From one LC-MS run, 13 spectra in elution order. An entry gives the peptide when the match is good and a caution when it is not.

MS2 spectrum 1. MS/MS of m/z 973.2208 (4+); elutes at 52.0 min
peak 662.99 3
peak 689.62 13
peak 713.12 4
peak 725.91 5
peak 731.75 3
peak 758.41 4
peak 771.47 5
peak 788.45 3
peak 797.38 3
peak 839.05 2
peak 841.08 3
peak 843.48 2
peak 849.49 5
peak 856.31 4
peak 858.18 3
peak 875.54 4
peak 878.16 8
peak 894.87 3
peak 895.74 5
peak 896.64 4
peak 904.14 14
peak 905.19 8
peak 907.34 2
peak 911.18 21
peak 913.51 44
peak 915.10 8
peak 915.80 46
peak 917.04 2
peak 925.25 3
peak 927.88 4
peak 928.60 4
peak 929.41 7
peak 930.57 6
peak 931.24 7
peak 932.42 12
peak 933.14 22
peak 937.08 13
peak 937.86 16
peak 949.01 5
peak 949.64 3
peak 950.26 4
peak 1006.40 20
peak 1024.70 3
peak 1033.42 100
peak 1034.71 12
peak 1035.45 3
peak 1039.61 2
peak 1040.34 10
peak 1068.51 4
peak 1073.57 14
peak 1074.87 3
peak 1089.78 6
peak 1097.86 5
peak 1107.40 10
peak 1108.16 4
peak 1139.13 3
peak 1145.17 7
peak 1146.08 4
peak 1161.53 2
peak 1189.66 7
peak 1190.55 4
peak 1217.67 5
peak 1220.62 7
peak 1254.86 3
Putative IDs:
1) GSSPQNTTTPKPSVEGQQPAAAAAC(cam)EPVDHAQSESILK as its M+1 isotope (55%)
2) GSSPQNTTTPKPSVEGQ(deam)QPAAAAAC(cam)EPVDHAQSESILK (10%)
3) GSSPQN(deam)TTTPKPSVEGQQPAAAAAC(cam)EPVDHAQSESILK (10%)
4) GSSPQNTTTPKPSVEGQQ(deam)PAAAAAC(cam)EPVDHAQSESILK (5%)
5) something unlisted (20%)
Identified fragments, taking the likeliest candidate: {"875.54": "y8", "878.16": "y16²⁺", "1033.42": "y20²⁺", "1073.57": "y31³⁺"}

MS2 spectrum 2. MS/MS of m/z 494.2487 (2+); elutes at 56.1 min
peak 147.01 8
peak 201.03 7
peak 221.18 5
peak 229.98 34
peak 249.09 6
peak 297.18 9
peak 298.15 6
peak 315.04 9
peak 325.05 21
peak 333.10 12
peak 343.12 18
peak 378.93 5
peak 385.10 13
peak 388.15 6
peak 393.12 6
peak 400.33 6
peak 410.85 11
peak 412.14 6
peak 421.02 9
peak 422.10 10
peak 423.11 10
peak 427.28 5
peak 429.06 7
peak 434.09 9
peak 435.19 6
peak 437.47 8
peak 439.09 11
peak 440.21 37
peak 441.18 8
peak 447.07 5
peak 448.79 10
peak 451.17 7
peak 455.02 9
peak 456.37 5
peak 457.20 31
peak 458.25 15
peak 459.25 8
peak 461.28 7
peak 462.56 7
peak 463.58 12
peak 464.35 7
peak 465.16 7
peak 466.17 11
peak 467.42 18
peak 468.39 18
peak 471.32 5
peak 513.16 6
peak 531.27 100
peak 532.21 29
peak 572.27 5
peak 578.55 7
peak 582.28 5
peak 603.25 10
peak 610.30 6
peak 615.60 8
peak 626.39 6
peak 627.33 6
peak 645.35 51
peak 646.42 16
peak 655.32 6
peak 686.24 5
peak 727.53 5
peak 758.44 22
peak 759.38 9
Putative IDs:
1) NN(deam)LNPTWK (50%)
2) N(deam)NLNPTWK (50%)
Identified fragments, taking the likeliest candidate: {"147.01": "y1", "229.98": "b2", "325.05": "b3-H2O", "333.10": "y2", "343.12": "b3", "434.09": "y3", "437.47": "y7²⁺", "439.09": "b4-H2O", "440.21": "b4-NH3", "441.18": "b4-NH3 13C", "457.20": "b4", "531.27": "y4", "532.21": "y4 13C", "645.35": "y5", "646.42": "y5 13C", "655.32": "b6", "758.44": "y6", "759.38": "y6 13C"}

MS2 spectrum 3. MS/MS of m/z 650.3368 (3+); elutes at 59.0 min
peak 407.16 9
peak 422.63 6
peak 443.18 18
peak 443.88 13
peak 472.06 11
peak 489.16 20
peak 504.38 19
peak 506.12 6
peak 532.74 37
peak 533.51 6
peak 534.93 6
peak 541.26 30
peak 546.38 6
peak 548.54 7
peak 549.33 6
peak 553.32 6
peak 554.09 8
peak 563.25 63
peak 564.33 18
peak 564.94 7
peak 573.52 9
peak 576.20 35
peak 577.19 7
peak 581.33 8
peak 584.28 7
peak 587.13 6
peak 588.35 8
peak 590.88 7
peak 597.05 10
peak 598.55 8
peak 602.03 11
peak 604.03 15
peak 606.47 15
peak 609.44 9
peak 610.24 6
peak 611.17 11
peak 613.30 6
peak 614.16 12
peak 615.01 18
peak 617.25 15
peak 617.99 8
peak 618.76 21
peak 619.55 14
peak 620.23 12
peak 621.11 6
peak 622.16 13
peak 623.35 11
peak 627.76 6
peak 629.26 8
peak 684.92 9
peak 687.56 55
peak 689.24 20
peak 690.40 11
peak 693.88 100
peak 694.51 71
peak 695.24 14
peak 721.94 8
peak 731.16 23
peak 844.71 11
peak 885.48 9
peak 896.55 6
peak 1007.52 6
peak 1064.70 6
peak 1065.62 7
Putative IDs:
1) PSHLQPPSYGPVLSPMNK (99%)
Identified fragments: {"422.63": "b8²⁺", "443.18": "y8²⁺", "472.06": "y9²⁺ or y4-NH3", "489.16": "y4", "504.38": "b9²⁺", "532.74": "b10²⁺", "553.32": "y10²⁺", "563.25": "b5", "564.33": "b5 13C", "576.20": "y5", "577.19": "y5 13C", "581.33": "b11²⁺", "597.05": "y11²⁺", "687.56": "b13²⁺", "689.24": "y6", "690.40": "y6 13C", "693.88": "y13²⁺", "721.94": "b14-H2O²⁺", "731.16": "b14²⁺", "885.48": "y8", "1007.52": "b9"}

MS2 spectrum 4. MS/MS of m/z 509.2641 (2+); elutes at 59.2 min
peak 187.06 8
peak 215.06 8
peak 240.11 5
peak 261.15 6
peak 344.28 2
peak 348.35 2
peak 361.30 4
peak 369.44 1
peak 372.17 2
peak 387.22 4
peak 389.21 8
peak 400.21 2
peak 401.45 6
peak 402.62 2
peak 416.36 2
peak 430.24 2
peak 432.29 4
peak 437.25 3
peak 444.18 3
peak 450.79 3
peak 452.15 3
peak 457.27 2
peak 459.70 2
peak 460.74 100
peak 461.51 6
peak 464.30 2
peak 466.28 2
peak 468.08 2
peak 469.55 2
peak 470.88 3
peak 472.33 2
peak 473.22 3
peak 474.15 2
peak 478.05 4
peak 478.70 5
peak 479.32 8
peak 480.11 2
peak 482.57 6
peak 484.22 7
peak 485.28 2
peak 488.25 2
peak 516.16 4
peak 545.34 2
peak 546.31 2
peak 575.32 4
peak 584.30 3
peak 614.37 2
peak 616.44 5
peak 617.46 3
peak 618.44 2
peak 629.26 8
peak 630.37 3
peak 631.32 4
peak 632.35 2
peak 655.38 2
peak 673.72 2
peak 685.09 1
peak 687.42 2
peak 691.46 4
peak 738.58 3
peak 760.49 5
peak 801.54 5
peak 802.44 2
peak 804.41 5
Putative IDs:
1) (carb)-TIEELQNK (40%)
2) something unlisted (60%)
Identified fragments: {"240.11": "b2-H2O", "261.15": "y2", "387.22": "b3", "389.21": "y3", "516.16": "b4", "614.37": "y5-NH3", "629.26": "b5", "630.37": "b5 13C", "631.32": "y5", "632.35": "y5 13C"}

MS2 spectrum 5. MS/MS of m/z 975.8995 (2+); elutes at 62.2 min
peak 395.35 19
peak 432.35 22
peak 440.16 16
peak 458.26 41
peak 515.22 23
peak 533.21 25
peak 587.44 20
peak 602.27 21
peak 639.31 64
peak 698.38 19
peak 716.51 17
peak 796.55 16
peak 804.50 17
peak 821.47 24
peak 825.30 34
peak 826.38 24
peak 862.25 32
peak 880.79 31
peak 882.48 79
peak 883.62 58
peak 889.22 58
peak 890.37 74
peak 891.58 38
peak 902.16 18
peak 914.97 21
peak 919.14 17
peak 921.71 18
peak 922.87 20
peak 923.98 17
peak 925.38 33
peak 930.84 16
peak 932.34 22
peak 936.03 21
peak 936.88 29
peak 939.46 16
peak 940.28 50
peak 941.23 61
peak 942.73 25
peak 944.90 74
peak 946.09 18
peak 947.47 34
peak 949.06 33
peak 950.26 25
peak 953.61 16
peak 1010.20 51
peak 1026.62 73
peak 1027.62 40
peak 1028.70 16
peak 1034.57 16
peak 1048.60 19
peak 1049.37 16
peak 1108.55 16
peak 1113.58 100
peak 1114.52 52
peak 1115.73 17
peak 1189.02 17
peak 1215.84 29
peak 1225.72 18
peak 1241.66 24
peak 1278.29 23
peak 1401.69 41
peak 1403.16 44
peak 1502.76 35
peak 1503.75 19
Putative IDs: no confident match

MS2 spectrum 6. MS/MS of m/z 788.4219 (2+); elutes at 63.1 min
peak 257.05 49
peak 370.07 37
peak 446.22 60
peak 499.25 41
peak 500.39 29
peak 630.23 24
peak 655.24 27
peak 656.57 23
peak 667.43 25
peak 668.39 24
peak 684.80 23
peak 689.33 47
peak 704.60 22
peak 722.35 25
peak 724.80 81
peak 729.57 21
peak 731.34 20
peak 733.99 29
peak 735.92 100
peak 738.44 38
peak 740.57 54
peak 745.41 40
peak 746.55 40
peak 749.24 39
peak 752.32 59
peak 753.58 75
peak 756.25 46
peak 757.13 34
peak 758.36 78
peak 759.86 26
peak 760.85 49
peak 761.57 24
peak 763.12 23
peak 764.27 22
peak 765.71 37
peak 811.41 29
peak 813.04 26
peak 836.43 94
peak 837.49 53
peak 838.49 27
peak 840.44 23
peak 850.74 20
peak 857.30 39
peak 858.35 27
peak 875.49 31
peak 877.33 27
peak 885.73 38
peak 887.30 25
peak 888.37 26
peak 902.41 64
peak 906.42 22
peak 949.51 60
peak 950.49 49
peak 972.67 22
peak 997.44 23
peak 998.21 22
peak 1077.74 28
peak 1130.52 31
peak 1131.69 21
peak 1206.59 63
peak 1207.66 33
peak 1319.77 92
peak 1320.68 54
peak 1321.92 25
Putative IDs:
1) (cam)-AKLEQLFQDEVAK (90%)
Identified fragments: {"257.05": "b2", "446.22": "y4", "499.25": "b4", "689.33": "y6", "722.35": "b6-H2O", "740.57": "b6", "836.43": "y7", "837.49": "y7 13C", "949.51": "y8", "997.44": "b8-H2O", "1130.52": "b9", "1131.69": "b9 13C", "1206.59": "y10", "1207.66": "y10 13C", "1319.77": "y11", "1320.68": "y11 13C"}

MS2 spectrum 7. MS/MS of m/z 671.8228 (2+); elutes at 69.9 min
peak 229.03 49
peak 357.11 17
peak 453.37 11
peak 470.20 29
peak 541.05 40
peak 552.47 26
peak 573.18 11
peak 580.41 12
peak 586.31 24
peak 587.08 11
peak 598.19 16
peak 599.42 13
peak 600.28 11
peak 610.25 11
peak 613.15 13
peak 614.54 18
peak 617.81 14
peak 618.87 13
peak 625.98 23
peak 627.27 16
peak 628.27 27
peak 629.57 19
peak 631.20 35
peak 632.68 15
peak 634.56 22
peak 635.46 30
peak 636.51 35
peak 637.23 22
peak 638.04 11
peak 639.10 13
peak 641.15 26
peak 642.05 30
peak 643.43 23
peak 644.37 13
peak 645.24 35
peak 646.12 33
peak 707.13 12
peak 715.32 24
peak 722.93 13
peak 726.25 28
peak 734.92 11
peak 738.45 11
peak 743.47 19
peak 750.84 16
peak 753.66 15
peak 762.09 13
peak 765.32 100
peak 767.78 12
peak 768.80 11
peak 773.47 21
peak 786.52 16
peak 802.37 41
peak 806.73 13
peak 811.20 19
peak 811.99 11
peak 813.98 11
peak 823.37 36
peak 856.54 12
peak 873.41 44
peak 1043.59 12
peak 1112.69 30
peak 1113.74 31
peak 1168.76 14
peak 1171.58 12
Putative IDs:
1) (carb)-QQGLASYDYVR (90%)
Identified fragments: {"357.11": "b3", "470.20": "b4", "586.31": "y10²⁺", "610.25": "b6-H2O", "628.27": "b6", "715.32": "y5", "802.37": "y6", "873.41": "y7", "1043.59": "y9", "1171.58": "y10"}

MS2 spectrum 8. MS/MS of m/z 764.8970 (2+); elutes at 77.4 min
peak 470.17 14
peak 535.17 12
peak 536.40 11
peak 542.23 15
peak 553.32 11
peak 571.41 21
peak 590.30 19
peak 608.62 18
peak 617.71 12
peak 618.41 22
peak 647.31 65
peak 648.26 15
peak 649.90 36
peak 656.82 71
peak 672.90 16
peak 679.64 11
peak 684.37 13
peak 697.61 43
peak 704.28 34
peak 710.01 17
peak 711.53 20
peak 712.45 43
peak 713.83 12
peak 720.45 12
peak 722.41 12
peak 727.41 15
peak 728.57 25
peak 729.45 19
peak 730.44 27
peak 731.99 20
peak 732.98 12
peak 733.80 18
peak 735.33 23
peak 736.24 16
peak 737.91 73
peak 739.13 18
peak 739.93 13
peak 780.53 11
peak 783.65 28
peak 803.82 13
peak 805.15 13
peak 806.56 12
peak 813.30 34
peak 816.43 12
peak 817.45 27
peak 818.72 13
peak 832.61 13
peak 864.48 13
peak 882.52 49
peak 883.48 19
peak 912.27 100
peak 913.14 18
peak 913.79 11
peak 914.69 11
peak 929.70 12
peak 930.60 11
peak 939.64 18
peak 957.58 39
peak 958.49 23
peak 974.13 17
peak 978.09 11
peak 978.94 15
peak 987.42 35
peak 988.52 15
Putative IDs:
1) DLAEIGIAVGNN(deam)DVK (30%)
2) DLAEIGIAVGN(deam)NDVK (25%)
3) something unlisted (45%)
Identified fragments, taking the likeliest candidate: {"542.23": "b5", "590.30": "y5", "647.31": "y6", "648.26": "y6 13C", "712.45": "b7", "817.45": "y8", "864.48": "b9-H2O", "882.52": "b9", "883.48": "b9 13C", "987.42": "y10", "988.52": "y10 13C"}

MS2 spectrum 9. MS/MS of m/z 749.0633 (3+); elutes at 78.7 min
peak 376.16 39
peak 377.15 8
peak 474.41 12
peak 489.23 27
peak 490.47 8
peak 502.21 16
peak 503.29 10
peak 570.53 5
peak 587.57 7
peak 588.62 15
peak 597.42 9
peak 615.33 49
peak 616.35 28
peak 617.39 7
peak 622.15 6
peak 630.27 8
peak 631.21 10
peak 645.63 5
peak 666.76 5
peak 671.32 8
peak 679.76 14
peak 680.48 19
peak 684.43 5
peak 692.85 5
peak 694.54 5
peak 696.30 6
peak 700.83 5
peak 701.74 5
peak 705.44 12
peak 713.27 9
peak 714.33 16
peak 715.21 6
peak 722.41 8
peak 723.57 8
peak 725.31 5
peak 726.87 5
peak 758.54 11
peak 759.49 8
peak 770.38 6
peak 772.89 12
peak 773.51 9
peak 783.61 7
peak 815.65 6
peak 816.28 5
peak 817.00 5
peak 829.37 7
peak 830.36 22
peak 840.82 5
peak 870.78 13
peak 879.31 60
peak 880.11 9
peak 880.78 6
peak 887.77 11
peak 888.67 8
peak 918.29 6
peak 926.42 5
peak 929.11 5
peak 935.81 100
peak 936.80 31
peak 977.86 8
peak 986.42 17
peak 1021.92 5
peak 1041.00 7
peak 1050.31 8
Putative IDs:
1) (cam)-KLGGTIDDC(cam)ELVEGLVLTQK (60%)
2) something unlisted (40%)
Identified fragments: {"376.16": "y3", "377.15": "y3 13C", "489.23": "y4", "588.62": "y5", "615.33": "y11²⁺", "630.27": "b11²⁺", "679.76": "b12²⁺", "684.43": "y6-NH3", "758.54": "y7", "772.89": "b14²⁺", "879.31": "b16²⁺", "887.77": "y8", "888.67": "y8 13C", "935.81": "b17²⁺", "986.42": "y9 or b18²⁺", "1050.31": "b19²⁺"}

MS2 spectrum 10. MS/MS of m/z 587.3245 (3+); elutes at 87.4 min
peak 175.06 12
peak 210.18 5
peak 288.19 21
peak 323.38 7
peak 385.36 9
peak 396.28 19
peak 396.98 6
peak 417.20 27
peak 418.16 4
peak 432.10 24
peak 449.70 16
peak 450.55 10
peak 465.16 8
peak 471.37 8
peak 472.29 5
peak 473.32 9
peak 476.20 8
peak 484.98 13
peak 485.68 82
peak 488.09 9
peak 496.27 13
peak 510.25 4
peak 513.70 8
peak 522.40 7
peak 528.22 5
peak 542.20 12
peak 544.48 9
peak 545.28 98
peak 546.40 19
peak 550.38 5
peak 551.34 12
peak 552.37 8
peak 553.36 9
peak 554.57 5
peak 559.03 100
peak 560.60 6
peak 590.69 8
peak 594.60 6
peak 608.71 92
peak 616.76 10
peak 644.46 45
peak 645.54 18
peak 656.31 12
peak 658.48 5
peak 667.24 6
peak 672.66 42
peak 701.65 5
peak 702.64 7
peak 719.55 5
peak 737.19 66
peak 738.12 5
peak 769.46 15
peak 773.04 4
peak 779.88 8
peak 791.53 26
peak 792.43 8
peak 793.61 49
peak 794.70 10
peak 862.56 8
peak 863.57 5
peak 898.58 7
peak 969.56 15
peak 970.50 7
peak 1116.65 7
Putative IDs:
1) (cam)-VKEEIIEAFVQELR (50%)
2) VKEE(cam)IIEAFVQELR (10%)
3) VKE(cam)EIIEAFVQELR (10%)
4) VK(cam)EEIIEAFVQELR (5%)
5) something unlisted (25%)
Identified fragments, taking the likeliest candidate: {"175.06": "y1", "288.19": "y2", "385.36": "b6²⁺", "396.28": "y6²⁺ or b3-H2O", "417.20": "y3", "418.16": "y3 13C", "432.10": "y7²⁺", "449.70": "b7²⁺", "476.20": "b8-H2O²⁺", "485.68": "b8²⁺", "496.27": "y8²⁺", "528.22": "y4-NH3", "545.28": "y4", "546.40": "y4 13C", "559.03": "b9²⁺", "608.71": "b10²⁺", "644.46": "y5", "645.54": "y5 13C", "656.31": "b5", "672.66": "b11²⁺", "737.19": "b12²⁺", "769.46": "b6", "791.53": "y6", "792.43": "y6 13C", "793.61": "b13²⁺", "862.56": "y7", "863.57": "y7 13C", "898.58": "b7", "969.56": "b8", "970.50": "b8 13C", "1116.65": "b9"}

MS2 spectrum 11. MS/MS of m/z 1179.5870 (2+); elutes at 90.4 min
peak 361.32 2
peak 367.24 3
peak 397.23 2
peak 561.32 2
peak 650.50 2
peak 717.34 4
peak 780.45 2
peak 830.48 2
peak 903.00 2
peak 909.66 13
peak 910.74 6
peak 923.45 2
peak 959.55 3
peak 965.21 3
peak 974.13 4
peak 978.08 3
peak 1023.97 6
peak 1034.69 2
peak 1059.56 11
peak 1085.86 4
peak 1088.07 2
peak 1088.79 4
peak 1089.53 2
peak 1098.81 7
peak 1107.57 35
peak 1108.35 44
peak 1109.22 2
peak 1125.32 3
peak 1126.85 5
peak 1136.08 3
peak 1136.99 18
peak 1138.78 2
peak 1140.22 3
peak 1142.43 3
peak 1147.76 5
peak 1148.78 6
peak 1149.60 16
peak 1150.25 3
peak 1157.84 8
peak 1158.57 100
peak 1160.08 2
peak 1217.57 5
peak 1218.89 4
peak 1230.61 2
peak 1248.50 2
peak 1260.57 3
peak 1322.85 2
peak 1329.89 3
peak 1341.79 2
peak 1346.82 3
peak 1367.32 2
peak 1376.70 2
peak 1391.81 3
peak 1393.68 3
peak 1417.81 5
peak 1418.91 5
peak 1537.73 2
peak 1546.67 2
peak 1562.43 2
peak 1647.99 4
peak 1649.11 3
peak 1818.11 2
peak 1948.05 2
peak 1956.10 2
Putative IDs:
1) (carb)-TPAVEGLTEAEEEELRAELTK (85%)
2) something unlisted (15%)
Identified fragments: {"361.32": "y3", "561.32": "y5", "717.34": "y6", "830.48": "y7", "909.66": "y16²⁺", "923.45": "b9-H2O", "959.55": "y8", "974.13": "y17²⁺", "1088.79": "y9", "1107.57": "y20²⁺", "1217.57": "y10", "1346.82": "y11", "1417.81": "y12", "1647.99": "y14", "1649.11": "y14 13C", "1818.11": "y16"}

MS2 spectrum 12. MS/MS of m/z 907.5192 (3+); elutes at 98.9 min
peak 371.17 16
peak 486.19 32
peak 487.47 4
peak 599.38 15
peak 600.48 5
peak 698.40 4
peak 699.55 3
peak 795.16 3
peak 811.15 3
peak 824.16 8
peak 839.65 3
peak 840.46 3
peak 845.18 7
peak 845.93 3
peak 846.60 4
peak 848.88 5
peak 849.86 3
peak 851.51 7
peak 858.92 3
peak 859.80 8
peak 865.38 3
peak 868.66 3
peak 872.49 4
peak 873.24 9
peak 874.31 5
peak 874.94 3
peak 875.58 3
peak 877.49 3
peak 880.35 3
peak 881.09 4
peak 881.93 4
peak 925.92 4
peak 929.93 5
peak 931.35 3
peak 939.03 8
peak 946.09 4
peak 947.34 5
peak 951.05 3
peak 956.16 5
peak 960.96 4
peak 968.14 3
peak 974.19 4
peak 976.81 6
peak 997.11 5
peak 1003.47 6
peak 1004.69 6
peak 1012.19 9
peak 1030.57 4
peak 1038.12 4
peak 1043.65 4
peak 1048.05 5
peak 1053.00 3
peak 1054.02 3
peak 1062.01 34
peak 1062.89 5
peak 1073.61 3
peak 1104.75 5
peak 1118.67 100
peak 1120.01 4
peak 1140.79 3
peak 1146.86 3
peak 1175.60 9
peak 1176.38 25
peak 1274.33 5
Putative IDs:
1) (cam)-GVLRPGTALVLLEAQAATGFVIDPVR (30%)
2) something unlisted (70%)
Identified fragments: {"371.17": "y3", "486.19": "y4", "599.38": "y5", "600.48": "y5 13C", "698.40": "y6", "824.16": "b16²⁺", "1012.19": "b20²⁺", "1062.01": "b21²⁺", "1175.60": "b23²⁺"}

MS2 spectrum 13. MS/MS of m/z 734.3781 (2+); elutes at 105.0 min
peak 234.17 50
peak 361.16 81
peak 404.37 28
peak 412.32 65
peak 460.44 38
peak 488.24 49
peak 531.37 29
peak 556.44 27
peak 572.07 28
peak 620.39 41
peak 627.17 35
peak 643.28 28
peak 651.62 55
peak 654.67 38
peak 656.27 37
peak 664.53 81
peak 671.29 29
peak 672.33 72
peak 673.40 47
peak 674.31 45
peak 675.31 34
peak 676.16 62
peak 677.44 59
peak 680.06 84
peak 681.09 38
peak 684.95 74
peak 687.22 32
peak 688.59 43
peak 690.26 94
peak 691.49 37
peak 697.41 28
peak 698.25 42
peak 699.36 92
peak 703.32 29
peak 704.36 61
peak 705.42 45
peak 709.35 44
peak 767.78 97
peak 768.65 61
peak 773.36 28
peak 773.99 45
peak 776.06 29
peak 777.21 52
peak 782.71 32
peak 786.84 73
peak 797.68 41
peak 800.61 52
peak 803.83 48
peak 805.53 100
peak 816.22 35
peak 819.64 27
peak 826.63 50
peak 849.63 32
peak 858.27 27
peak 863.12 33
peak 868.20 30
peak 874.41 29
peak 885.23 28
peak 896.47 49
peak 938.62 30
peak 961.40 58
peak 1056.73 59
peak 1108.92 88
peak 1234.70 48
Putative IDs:
1) (carb)-AALLNFDEFAVSK (25%)
2) something unlisted (75%)
Identified fragments: {"234.17": "y2", "404.37": "y4", "412.32": "b4", "677.44": "y12²⁺", "1056.73": "y9", "1234.70": "b11"}

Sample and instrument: The biological source of the sample is Homo sapiens. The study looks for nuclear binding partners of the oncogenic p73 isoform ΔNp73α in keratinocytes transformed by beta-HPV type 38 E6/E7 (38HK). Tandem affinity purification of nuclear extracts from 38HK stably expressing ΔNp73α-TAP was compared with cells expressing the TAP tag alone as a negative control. Conditions of this sample: strain: 38HK (HPV38 E6/E7-transformed keratinocytes); material: nuclear protein extract; extract: tandem affinity purification (IgG then calmodulin). Protein digestion was performed with trypsin. Spectra were recorded on LTQ Orbitrap Elite using CID fragmentation. Expect fragment mass errors of up to 0.5 m/z.